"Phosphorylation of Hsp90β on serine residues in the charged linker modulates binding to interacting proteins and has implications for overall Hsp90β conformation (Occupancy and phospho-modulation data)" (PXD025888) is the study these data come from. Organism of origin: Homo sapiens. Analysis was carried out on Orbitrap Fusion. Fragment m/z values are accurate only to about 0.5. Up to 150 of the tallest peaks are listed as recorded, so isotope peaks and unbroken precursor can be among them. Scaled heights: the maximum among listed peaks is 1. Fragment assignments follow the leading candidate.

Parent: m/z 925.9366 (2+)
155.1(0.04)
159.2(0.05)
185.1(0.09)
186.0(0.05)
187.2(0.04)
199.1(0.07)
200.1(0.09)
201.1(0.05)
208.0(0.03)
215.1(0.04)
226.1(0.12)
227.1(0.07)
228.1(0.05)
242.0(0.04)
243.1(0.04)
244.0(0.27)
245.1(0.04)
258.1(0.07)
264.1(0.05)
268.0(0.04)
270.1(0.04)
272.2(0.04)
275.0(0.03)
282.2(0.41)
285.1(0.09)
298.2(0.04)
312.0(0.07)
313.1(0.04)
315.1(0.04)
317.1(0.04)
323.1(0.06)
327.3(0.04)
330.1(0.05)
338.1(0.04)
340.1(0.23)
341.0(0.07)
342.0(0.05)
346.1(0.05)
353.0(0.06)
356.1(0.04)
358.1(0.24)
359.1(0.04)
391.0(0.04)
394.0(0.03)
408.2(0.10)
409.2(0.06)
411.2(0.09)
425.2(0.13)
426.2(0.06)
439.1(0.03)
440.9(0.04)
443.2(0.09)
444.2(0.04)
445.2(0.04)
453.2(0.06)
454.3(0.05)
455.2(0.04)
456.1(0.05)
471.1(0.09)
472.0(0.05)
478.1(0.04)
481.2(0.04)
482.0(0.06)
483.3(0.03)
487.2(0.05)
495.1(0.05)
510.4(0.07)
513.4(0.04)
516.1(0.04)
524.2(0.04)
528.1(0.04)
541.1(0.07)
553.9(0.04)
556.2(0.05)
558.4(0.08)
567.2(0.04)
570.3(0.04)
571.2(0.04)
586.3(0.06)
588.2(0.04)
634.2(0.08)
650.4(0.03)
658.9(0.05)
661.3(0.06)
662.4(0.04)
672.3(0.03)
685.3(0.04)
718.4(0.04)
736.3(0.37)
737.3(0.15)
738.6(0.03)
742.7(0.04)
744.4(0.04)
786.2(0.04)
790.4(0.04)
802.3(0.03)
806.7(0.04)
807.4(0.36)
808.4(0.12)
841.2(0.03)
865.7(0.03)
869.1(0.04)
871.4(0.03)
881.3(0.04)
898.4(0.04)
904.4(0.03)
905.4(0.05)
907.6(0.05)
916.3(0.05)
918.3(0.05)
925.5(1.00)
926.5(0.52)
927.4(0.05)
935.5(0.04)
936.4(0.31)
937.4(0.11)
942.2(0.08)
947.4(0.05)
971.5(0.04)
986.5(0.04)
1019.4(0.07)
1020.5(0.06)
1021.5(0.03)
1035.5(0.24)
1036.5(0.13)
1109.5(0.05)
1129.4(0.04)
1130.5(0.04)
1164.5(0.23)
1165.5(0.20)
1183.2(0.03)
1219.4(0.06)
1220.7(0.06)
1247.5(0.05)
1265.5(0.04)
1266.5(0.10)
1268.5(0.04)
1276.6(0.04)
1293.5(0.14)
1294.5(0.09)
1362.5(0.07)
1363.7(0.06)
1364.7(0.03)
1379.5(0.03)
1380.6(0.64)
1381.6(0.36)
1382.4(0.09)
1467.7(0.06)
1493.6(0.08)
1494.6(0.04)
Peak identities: 185.1 = y(1) | 282.2 = y(2) | 411.2 = y(3) | 510.4 = y(4) | 736.3 = y(6) | 807.4 = y(7) | 936.4 = y(8) | 1035.5 = y(9) | 1164.5 = y(10) | 1293.5 = y(11) | 1380.6 = y(12) | 1493.6 = y(13) | 244.0 = b(2) | 358.1 = b(3) | 471.1 = b(4) | 264.1 = y(2)-H2O | 718.4 = y(6)-H2O | 790.4 = y(7)-NH3 | 1276.6 = y(11)-NH3 | 226.1 = b(2)-H2O | 340.1 = b(3)-H2O | 453.2 = b(4)-H2O | 541.1 = b(5)-NH3 | 898.4 = b(8)-NH3 | 330.1 = a(3) | 443.2 = a(4) | 359.1 = b(3) M+1 | 737.3 = y(6) M+1 | 808.4 = y(7) M+1 | 937.4 = y(8) M+1 | 1036.5 = y(9) M+1 | 1165.5 = y(10) M+1 | 1294.5 = y(11) M+1 | 1381.6 = y(12) M+1 | 1494.6 = y(13) M+1
Best match: ENNISEEVEAPEVEPR[Label:13C(6)15N(4)] (99%)
Calculated monoisotopic mass: 1849.8569 Da | Explained intensity: 45% | Protein's organism: Homo sapiens | Order not fixed by the main ion series: E1-N2, P11-E12